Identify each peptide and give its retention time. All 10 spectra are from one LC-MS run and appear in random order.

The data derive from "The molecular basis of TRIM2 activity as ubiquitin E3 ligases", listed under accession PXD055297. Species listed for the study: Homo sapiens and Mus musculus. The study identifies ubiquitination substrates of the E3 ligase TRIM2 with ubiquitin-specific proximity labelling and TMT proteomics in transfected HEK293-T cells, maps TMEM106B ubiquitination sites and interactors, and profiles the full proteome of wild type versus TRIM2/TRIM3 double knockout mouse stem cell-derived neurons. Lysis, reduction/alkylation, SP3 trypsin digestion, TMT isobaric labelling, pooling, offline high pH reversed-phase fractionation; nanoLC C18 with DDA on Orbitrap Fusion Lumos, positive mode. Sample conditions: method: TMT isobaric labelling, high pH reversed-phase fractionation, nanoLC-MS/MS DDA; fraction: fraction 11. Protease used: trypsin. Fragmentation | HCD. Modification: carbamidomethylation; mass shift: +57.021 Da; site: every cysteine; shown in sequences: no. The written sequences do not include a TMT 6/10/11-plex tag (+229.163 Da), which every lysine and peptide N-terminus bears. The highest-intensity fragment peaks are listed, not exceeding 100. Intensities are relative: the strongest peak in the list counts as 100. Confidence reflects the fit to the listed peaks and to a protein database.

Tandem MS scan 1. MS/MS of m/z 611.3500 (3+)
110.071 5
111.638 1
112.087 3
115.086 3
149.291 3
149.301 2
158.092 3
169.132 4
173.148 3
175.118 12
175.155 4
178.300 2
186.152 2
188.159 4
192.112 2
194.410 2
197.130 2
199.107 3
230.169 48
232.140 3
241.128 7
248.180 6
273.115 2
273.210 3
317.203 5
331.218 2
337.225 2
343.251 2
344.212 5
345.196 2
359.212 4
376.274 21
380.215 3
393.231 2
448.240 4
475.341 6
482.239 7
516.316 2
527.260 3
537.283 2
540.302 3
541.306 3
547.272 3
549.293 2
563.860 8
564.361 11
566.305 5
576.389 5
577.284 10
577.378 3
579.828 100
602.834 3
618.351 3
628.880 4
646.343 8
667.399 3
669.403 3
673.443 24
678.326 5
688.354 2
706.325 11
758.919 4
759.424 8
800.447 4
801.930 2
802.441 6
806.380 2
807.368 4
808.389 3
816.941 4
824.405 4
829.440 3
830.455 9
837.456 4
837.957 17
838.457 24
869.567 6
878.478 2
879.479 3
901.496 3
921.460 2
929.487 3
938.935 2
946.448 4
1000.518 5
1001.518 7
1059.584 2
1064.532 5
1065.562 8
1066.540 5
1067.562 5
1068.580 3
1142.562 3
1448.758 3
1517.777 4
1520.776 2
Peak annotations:
ion	m/z
y1 +K	376.274
y2 +V	475.341
y3 +T	576.389
y4 +P	673.443
y4^2+	337.225
y6 +PV	869.567
y8^2+ +TR	563.860
b1 +S	317.203
b2 +M	448.240
b3 +E	577.284
b4 +E	706.325
b5 +T	807.368
b6^2+ +R	482.239
b6-NH3	946.448
b8-NH3	1142.562
a3	549.293
a4	678.326
imm R-NH3	112.087
cleaved tag	230.169
y8^2+ M+1	564.361
First choice: SMEETRPVPTVK - 99%
Elution time: 37.8 minutes

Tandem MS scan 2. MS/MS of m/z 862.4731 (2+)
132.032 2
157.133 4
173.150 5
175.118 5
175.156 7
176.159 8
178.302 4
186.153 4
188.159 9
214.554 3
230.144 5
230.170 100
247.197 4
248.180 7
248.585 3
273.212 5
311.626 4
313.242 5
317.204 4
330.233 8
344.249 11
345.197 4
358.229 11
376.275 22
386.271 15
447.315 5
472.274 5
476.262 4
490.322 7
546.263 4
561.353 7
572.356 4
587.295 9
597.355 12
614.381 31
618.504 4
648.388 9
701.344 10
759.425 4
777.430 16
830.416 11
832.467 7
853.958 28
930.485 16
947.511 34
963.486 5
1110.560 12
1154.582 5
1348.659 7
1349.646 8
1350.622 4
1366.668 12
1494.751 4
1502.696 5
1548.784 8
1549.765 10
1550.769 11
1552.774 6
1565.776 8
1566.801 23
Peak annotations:
ion	m/z
y1 +K	376.275
y2 +N	490.322
y3 +A	561.353
y4 +S	648.388
y5 +E	777.430
y7 +AD	963.486
y8 +F	1110.560
b1 +R	386.271
b3 +LD	614.381
b6 +FAD	947.511
b10	1348.659
y5-H2O	759.425
b3-NH3	597.355
b6-NH3	930.485
precursor-NH3^2+	853.958
cleaved tag	230.170
First choice: RLDFADESANK - 99%
Elution time: 43.9 minutes

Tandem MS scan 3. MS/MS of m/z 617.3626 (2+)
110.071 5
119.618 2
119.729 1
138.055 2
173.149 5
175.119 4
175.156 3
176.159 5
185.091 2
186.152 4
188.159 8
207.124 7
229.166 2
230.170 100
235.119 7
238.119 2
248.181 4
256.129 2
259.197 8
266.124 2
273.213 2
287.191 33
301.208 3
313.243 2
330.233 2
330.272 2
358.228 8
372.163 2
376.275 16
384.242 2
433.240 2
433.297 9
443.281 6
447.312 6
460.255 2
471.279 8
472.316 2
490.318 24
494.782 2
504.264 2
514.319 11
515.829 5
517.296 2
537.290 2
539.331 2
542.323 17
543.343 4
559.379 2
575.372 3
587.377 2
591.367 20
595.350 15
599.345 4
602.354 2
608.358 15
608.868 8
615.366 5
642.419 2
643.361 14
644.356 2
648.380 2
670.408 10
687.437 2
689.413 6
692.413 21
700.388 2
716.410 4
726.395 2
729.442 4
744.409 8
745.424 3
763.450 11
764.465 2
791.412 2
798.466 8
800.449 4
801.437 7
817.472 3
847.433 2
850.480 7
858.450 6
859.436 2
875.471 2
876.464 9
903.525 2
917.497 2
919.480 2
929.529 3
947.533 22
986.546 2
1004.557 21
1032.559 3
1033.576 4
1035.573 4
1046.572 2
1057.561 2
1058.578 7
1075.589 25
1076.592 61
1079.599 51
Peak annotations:
ion	m/z
y1 +K	376.275
y2 +G	433.297
y3 +G	490.318
y4 +T	591.367
y5 +T	692.413
y6 +A	763.450
y7 +S	850.480
y8 +P	947.533
b1 +G	287.191
b2 +P	384.242
b3 +S	471.279
b5 +AT	643.361
b6 +T	744.409
b7 +G	801.437
b8 +G	858.450
y8-H2O	929.529
b6-H2O	726.395
a1	259.197
a3	443.281
a5	615.366
a6	716.410
precursor-H2O^2+	608.358
internal PSA-H2O	238.119
internal PSA	256.129
cleaved tag	230.170
First choice: GPSATTGGK - 99%
Elution time: 19.6 minutes

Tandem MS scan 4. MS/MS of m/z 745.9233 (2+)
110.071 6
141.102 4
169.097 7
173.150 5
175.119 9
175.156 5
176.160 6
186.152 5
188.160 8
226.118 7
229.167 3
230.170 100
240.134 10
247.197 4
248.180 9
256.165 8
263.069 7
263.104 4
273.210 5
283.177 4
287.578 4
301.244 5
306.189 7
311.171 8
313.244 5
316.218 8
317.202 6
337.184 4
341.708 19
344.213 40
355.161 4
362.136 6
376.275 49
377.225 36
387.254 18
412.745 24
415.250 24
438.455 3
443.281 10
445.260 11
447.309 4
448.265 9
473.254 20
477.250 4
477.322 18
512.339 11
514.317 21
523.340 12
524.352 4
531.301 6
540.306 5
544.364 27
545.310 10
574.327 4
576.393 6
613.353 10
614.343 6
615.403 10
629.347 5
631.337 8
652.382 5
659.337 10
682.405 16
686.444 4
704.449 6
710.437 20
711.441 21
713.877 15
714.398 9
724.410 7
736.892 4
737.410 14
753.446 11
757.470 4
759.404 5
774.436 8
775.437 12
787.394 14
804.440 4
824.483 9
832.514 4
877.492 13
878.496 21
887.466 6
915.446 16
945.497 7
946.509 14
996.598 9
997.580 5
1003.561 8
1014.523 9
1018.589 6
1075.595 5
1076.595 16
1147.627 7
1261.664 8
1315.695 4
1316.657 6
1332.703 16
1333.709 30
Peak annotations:
ion	m/z
y1 +K	376.275
y2 +T	477.322
y3 +V	576.393
y4 +Q	704.449
y5 +Q	832.514
y6 +W	1018.589
y7 +E	1147.627
y7^2+	574.327
b1 +N	344.213
b2 +E	473.254
b3 +W	659.337
b4 +Q	787.394
b5 +Q	915.446
b6 +V	1014.523
y4-H2O	686.444
a1	316.218
a2	445.260
a3	631.337
a4	759.404
precursor-NH3^2+	737.410
cleaved tag	230.170
First choice: NEWQQVTK - 99%
Elution time: 44.3 minutes

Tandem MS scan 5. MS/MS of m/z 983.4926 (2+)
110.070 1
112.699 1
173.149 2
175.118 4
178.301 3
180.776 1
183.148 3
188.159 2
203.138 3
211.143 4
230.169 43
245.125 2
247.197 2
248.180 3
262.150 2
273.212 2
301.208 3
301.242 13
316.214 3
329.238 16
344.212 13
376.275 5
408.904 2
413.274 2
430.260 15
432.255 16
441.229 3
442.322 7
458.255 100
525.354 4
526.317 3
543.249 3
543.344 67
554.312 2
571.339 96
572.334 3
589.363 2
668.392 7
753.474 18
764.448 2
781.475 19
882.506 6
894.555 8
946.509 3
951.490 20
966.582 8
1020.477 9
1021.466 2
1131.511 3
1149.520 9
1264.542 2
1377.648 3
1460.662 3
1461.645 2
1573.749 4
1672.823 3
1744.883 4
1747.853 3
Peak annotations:
ion	m/z
y1 +R	175.118
y2 +S	262.150
y4 +AV	432.255
y10	1020.477
y11 +E	1149.520
y12 +D	1264.542
b1 +V	329.238
b2 +L	442.322
b3 +M(ox)	589.363
b6 +LDE	946.509
y2-NH3	245.125
y11-H2O	1131.511
y14-CH4SO	1460.662
y15-CH4SO	1573.749
b3-CH4SO	525.354
b5-CH4SO	753.474
b6-CH4SO	882.506
a1	301.242
precursor-CH4SO^2+	951.490
cleaved tag	230.169
First choice: VLM(ox)LDEPTSGMDAVSR - 99%
Elution time: 66.0 minutes

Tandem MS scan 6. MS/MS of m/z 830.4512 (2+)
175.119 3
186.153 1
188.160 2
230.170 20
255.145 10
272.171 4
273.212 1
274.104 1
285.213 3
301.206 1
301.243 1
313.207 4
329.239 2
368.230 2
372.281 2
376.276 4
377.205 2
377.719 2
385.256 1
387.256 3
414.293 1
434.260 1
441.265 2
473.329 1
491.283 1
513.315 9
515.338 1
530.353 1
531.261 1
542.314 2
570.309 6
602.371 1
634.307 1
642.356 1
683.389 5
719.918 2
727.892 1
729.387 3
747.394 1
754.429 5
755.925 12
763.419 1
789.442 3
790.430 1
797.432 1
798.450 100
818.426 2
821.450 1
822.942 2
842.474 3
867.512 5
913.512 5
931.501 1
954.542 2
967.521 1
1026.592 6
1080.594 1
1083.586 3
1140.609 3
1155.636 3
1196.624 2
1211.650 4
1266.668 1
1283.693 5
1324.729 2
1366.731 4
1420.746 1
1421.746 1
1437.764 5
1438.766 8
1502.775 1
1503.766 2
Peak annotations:
ion	m/z
y1 +R	175.119
y2 +P	272.171
y3 +L	385.256
y5 +GA	513.315
y6 +E	642.356
y7 +S	729.387
y8 +L	842.474
y9 +A	913.512
y10 +L	1026.592
y11 +E	1155.636
y12 +Q	1283.693
b1 +M(ox)	377.205
b3 +QE	634.307
b4 +L	747.394
b5 +A	818.426
y2-NH3	255.145
y3-NH3	368.230
y12-NH3	1266.668
b2-CH4SO	441.265
b3-CH4SO	570.309
b4-CH4SO	683.389
b5-CH4SO	754.429
b6-CH4SO	867.512
b7-CH4SO	954.542
b8-CH4SO	1083.586
b9-CH4SO	1140.609
b10-CH4SO	1211.650
b11-CH4SO	1324.729
a5	790.430
precursor-CH4SO^2+	798.450
precursor-H2O^2+	821.450
internal SEG	274.104
cleaved tag	230.170
First choice: M(ox)QELALSEGALPR - 99%
Elution time: 57.2 minutes

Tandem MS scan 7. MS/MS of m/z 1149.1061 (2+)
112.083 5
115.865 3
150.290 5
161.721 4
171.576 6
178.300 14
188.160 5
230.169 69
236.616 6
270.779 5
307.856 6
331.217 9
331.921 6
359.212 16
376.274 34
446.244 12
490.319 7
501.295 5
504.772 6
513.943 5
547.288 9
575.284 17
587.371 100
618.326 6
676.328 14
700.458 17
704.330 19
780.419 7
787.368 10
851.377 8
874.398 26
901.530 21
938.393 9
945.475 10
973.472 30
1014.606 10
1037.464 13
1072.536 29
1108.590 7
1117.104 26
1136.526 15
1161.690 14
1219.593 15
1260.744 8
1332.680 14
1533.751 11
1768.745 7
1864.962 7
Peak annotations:
ion	m/z
y1 +K	376.274
y2 +N	490.319
y3 +P	587.371
y4 +L	700.458
y6 +SN	901.530
y7 +I	1014.606
y8 +F	1161.690
y9 +V	1260.744
b1 +E	359.212
b2 +S	446.244
b3 +E	575.284
b4 +E	704.330
b5 +M(ox)	851.377
b6 +S	938.393
b7 +V	1037.464
b8 +V	1136.526
b5-CH4SO	787.368
b6-CH4SO	874.398
b7-CH4SO	973.472
b8-CH4SO	1072.536
b10-CH4SO	1332.680
b12-CH4SO	1533.751
a1	331.217
a3	547.288
precursor-CH4SO^2+	1117.104
cleaved tag	230.169
First choice: ESEEM(ox)SVVFISNLPNK - 99%
Elution time: 73.6 minutes

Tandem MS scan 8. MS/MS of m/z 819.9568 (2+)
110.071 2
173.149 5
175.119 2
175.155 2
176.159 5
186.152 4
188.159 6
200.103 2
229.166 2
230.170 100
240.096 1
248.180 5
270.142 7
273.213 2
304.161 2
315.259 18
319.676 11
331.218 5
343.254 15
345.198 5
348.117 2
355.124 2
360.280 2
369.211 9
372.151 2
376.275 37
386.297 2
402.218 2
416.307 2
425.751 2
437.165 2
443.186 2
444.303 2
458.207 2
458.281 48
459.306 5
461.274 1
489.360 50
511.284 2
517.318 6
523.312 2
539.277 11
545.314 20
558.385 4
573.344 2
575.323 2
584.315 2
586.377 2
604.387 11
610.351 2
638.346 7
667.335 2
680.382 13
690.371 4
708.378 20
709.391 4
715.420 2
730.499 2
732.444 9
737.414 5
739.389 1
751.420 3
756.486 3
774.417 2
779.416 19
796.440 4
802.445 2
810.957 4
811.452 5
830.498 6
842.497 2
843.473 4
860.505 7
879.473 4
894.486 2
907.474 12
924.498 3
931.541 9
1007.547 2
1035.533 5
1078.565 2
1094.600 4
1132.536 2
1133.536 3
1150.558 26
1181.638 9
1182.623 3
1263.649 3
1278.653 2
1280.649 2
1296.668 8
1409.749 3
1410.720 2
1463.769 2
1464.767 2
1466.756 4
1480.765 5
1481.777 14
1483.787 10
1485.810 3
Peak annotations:
ion	m/z
y1 +K	376.275
y2 +L	489.360
y3 +D	604.387
y4 +Q	732.444
y5 +Q	860.505
y6 +A	931.541
y7 +Y	1094.600
y8 +S	1181.638
y9 +D	1296.668
b1 +I	343.254
b2 +D	458.281
b3 +S	545.314
b4 +Y	708.378
b5 +A	779.416
b6 +Q	907.474
b7 +Q	1035.533
b8 +D	1150.558
b9 +L	1263.649
y3-H2O	586.377
y4-NH3	715.420
y5-H2O	842.497
y5-NH3	843.473
y9-H2O	1278.653
b4-H2O	690.371
b8-NH3	1133.536
a1	315.259
a3	517.318
a4	680.382
a5	751.420
a6	879.473
precursor-H2O^2+	810.957
precursor-NH3^2+	811.452
internal AQ	200.103
internal QQD	372.151
internal DSYA	437.165
internal AQQD	443.186
cleaved tag	230.170
First choice: IDSYAQQDLK - 99%
Elution time: 51.6 minutes

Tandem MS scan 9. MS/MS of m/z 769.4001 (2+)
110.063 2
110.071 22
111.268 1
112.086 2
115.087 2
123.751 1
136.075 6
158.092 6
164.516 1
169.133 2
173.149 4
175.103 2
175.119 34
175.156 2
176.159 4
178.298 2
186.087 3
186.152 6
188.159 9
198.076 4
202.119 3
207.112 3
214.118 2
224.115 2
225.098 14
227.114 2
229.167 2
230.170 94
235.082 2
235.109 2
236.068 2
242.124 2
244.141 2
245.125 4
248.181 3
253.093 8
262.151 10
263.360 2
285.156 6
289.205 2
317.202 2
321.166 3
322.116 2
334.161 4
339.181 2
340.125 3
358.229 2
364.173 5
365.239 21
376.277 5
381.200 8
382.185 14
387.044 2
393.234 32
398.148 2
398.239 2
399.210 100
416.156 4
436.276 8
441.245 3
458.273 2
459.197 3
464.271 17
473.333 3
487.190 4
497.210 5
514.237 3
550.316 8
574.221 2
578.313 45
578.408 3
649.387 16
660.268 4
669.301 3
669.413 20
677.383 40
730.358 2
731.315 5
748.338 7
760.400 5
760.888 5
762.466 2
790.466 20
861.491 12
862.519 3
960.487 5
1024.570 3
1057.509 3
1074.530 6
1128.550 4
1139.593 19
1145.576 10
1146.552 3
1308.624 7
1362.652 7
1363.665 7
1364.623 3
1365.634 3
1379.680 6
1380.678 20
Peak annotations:
ion	m/z
y1 +R	175.119
y2 +S	262.151
y3 +H	399.210
y4 +D	514.237
y6 +AY	748.338
y8 +VI	960.487
y9 +N	1074.530
y10 +A	1145.576
b1 +Y	393.234
b2 +A	464.271
b3 +N	578.313
b4 +V	677.383
b5 +I	790.466
b7 +AY	1024.570
b8 +D	1139.593
y1-NH3	158.092
y2-H2O	244.141
y2-NH3	245.125
y3-H2O	381.200
y3-NH3	382.185
y4-NH3	497.210
y5-NH3	660.268
y6-NH3	731.315
y9-NH3	1057.509
y10-NH3	1128.550
a1	365.239
a2	436.276
a3	550.316
a4	649.387
a5	762.466
precursor-H2O^2+	760.400
precursor-NH3^2+	760.888
internal AN	186.087
internal AY-CO	207.112
internal NV	214.118
internal HS	225.098
internal AY	235.109
internal DH	253.093
internal ANV	285.156
internal DHS-H2O	322.116
internal DHS	340.125
internal ANVI	398.239
internal YDH	416.156
internal AYDH	487.190
imm H	110.071
imm R-NH3	112.086
imm Y	136.075
cleaved tag	230.170
First choice: YANVIAYDHSR - 99%
Elution time: 39.5 minutes

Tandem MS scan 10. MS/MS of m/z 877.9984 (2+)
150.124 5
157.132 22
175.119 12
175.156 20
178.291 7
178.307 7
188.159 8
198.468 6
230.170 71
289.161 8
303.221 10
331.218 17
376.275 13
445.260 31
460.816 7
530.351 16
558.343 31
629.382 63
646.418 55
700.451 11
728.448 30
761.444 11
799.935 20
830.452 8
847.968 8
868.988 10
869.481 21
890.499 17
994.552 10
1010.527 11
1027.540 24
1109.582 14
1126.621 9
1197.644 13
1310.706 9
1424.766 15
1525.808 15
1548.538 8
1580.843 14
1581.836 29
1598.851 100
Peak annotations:
ion	m/z
y1 +R	175.119
y2 +N	289.161
y3 +K	646.418
y4 +D	761.444
y5 +E	890.499
y6 +H	1027.540
y7 +V	1126.621
y8 +A	1197.644
y10 +NL	1424.766
b1 +T	331.218
b2 +N	445.260
b3 +L	558.343
b4 +A	629.382
b5 +V	728.448
b7 +HE	994.552
b8 +D	1109.582
y6-NH3	1010.527
a1	303.221
a3	530.351
a5	700.451
precursor-H2O^2+	868.988
precursor-NH3^2+	869.481
cleaved tag	230.170
First choice: TNLAVHEDKNR - 99%
Elution time: 21.8 minutes